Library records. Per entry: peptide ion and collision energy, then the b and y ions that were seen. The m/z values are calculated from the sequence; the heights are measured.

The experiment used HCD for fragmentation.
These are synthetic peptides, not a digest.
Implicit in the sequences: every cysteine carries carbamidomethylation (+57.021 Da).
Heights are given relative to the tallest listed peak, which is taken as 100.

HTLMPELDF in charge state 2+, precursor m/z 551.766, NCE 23
Mz:166.09; h:93; id:y1
Mz:281.11; h:89; id:y2
Mz:352.20; h:9; id:b3
Mz:355.17; h:6; id:b6++
Mz:394.20; h:11; id:y3
Mz:411.71; h:12; id:b7++
Mz:483.24; h:83; id:b4
Mz:620.29; h:27; id:y5
Mz:709.33; h:73; id:b6
Mz:822.42; h:79; id:b7
Mz:937.44; h:100; id:b8

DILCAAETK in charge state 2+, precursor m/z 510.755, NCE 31
Mz:147.11; h:43; id:y1
Mz:229.12; h:67; id:b2
Mz:248.16; h:21; id:y2
Mz:340.16; h:6; id:y6++
Mz:342.20; h:10; id:b3
Mz:377.20; h:9; id:y3
Mz:396.70; h:30; id:y7++
Mz:448.24; h:16; id:y4
Mz:519.28; h:55; id:y5
Mz:679.31; h:100; id:y6
Mz:792.39; h:99; id:y7

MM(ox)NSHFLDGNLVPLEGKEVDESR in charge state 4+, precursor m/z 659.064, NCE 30
Mz:175.12; h:3; id:y1
Mz:262.15; h:6; id:y2
Mz:279.08; h:2; id:b2
Mz:309.11; h:2; id:b5++
Mz:382.65; h:3; id:b6++
Mz:391.19; h:7; id:y3
Mz:420.21; h:13; id:y11+++
Mz:439.19; h:1; id:b7++
Mz:460.23; h:2; id:y8++
Mz:496.70; h:4; id:b8++
Mz:506.22; h:4; id:y4
Mz:524.75; h:6; id:y9++
Mz:581.29; h:8; id:y10++
Mz:582.23; h:22; id:b10++
Mz:605.29; h:6; id:y5
Mz:617.22; h:4; id:b5
Mz:629.82; h:100; id:y11++
Mz:638.78; h:8; id:b11++
Mz:679.35; h:12; id:y12++
Mz:734.33; h:11; id:y6
Mz:735.89; h:1; id:y13++
Mz:764.29; h:4; id:b6
Mz:785.72; h:2; id:y21+++
Mz:821.43; h:2; id:y15++
Mz:834.74; h:1; id:y22+++
Mz:862.43; h:3; id:y7
Mz:877.37; h:3; id:b7
Mz:878.94; h:4; id:y16++
Mz:919.45; h:11; id:y8
Mz:935.48; h:2; id:y17++
Mz:992.40; h:2; id:b8
Mz:1048.49; h:10; id:y9
Mz:1161.57; h:2; id:y10
Mz:1163.46; h:11; id:b10
Mz:1258.63; h:13; id:y11
Mz:1276.54; h:4; id:b11

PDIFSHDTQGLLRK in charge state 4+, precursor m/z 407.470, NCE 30
Mz:147.11; h:77; id:y1
Mz:213.09; h:50; id:b2
Mz:265.19; h:7; id:y4++
Mz:293.71; h:6; id:y5++
Mz:303.21; h:16; id:y2
Mz:326.17; h:23; id:b3
Mz:349.17; h:7; id:b6++
Mz:406.68; h:22; id:b7++
Mz:416.30; h:100; id:y3
Mz:457.21; h:14; id:b8++
Mz:521.24; h:8; id:b9++
Mz:529.38; h:24; id:y4
Mz:534.30; h:43; id:y9++
Mz:549.75; h:8; id:b10++
Mz:577.82; h:41; id:y10++
Mz:586.40; h:58; id:y5
Mz:651.35; h:70; id:y11++
Mz:714.46; h:7; id:y6
Mz:815.51; h:11; id:y7
Mz:930.54; h:15; id:y8

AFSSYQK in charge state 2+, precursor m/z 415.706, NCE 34
Mz:147.11; h:43; id:y1
Mz:219.11; h:21; id:b2
Mz:275.17; h:22; id:y2
Mz:438.23; h:11; id:y3
Mz:525.27; h:11; id:y4
Mz:612.30; h:100; id:y5
Mz:759.37; h:7; id:y6

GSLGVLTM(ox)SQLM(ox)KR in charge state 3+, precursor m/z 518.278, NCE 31
Mz:145.06; h:7; id:b2
Mz:175.12; h:7; id:y1
Mz:258.14; h:5; id:b3
Mz:303.21; h:3; id:y2
Mz:315.17; h:8; id:b4
Mz:389.72; h:2; id:y6++
Mz:414.23; h:2; id:b5
Mz:450.25; h:3; id:y3
Mz:463.23; h:8; id:y7++
Mz:513.76; h:34; id:y8++
Mz:563.33; h:5; id:y4
Mz:570.30; h:58; id:y9++
Mz:619.83; h:21; id:y10++
Mz:648.34; h:100; id:y11++
Mz:691.39; h:4; id:y5
Mz:704.89; h:16; id:y12++
Mz:778.42; h:12; id:y6
Mz:925.46; h:5; id:y7
Mz:1026.51; h:7; id:y8
Mz:1139.59; h:1; id:y9

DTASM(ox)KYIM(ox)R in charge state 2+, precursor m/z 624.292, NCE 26
Mz:175.12; h:12; id:y1
Mz:217.08; h:13; id:b2
Mz:288.12; h:6; id:b3
Mz:322.15; h:9; id:y2
Mz:375.15; h:10; id:b4
Mz:435.24; h:16; id:y3
Mz:437.22; h:6; id:y6++
Mz:480.74; h:41; id:y7++
Mz:516.25; h:50; id:y8++
Mz:522.19; h:6; id:b5
Mz:566.78; h:100; id:y9++
Mz:598.30; h:35; id:y4
Mz:650.28; h:6; id:b6
Mz:726.40; h:21; id:y5
Mz:813.34; h:8; id:b7
Mz:873.43; h:11; id:y6
Mz:926.43; h:7; id:b8
Mz:960.46; h:18; id:y7
Mz:1031.50; h:7; id:y8
Mz:1073.46; h:6; id:b9

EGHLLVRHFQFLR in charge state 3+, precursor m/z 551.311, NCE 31
Mz:175.12; h:12; id:y1
Mz:288.20; h:3; id:y2
Mz:324.13; h:21; id:b3
Mz:403.24; h:1; id:b7++
Mz:424.23; h:3; id:y6++
Mz:435.27; h:4; id:y3
Mz:437.21; h:5; id:b4
Mz:471.77; h:1; id:b8++
Mz:502.28; h:10; id:y7++
Mz:545.30; h:100; id:b9++
Mz:550.30; h:1; id:b5
Mz:551.82; h:33; id:y8++
Mz:563.33; h:6; id:y4
Mz:608.36; h:70; id:y9++
Mz:664.90; h:74; id:y10++
Mz:710.40; h:7; id:y5
Mz:733.43; h:5; id:y11++
Mz:739.41; h:1; id:b12++
Mz:761.94; h:3; id:y12++
Mz:847.46; h:6; id:y6

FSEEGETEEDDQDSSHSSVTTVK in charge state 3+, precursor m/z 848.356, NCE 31
Mz:147.11; h:42; id:y1
Mz:235.11; h:75; id:b2
Mz:246.18; h:32; id:y2
Mz:347.23; h:38; id:y3
Mz:364.15; h:30; id:b3
Mz:429.74; h:8; id:y8++
Mz:448.28; h:57; id:y4
Mz:493.19; h:21; id:b4
Mz:516.77; h:7; id:y10++
Mz:547.34; h:13; id:y5
Mz:550.21; h:4; id:b5
Mz:574.28; h:7; id:y11++
Mz:634.38; h:27; id:y6
Mz:638.31; h:20; id:y12++
Mz:695.83; h:33; id:y13++
Mz:721.41; h:47; id:y7
Mz:753.34; h:41; id:y14++
Mz:817.86; h:63; id:y15++
Mz:858.47; h:30; id:y8
Mz:882.38; h:48; id:y16++
Mz:932.91; h:100; id:y17++
Mz:945.50; h:24; id:y9
Mz:997.43; h:21; id:y18++
Mz:1025.94; h:76; id:y19++
Mz:1032.53; h:31; id:y10
Mz:1090.46; h:34; id:y20++
Mz:1147.56; h:36; id:y11
Mz:1154.98; h:13; id:y21++
Mz:1198.50; h:14; id:y22++
Mz:1198.98; h:17; id:b22++
Mz:1275.62; h:16; id:y12
Mz:1390.64; h:16; id:y13
Mz:1505.67; h:17; id:y14
Mz:1634.71; h:6; id:y15

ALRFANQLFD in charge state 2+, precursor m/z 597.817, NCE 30
Mz:134.04; h:4; id:y1
Mz:185.13; h:3; id:b2
Mz:281.11; h:77; id:y2
Mz:337.19; h:10; id:b6++
Mz:341.23; h:7; id:b3
Mz:394.20; h:3; id:y3
Mz:401.22; h:62; id:b7++
Mz:457.76; h:14; id:b8++
Mz:488.30; h:4; id:b4
Mz:559.34; h:10; id:b5
Mz:673.38; h:18; id:b6
Mz:801.44; h:97; id:b7
Mz:914.52; h:100; id:b8
Mz:1010.51; h:2; id:y8
Mz:1061.59; h:2; id:b9

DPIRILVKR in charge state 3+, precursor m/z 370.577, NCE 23
Mz:175.12; h:11; id:y1
Mz:201.64; h:3; id:y3++
Mz:213.09; h:7; id:b2
Mz:241.64; h:9; id:b4++
Mz:258.19; h:4; id:y4++
Mz:298.18; h:8; id:b5++
Mz:303.21; h:18; id:y2
Mz:354.72; h:8; id:b6++
Mz:392.78; h:25; id:y6++
Mz:402.28; h:53; id:y3
Mz:449.32; h:100; id:y7++
Mz:482.27; h:17; id:b4
Mz:497.85; h:41; id:y8++
Mz:515.37; h:16; id:y4
Mz:595.36; h:25; id:b5
Mz:628.45; h:4; id:y5
Mz:708.44; h:6; id:b6
Mz:807.51; h:3; id:b7

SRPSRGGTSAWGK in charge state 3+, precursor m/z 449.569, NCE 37
Mz:147.11; h:94; id:y1
Mz:204.13; h:53; id:y2
Mz:244.14; h:21; id:b2
Mz:390.21; h:24; id:y3
Mz:443.73; h:50; id:b9++
Mz:479.25; h:100; id:b10++
Mz:552.28; h:17; id:y11++
Mz:572.29; h:30; id:b11++
Mz:600.80; h:38; id:b12++
Mz:957.49; h:27; id:b10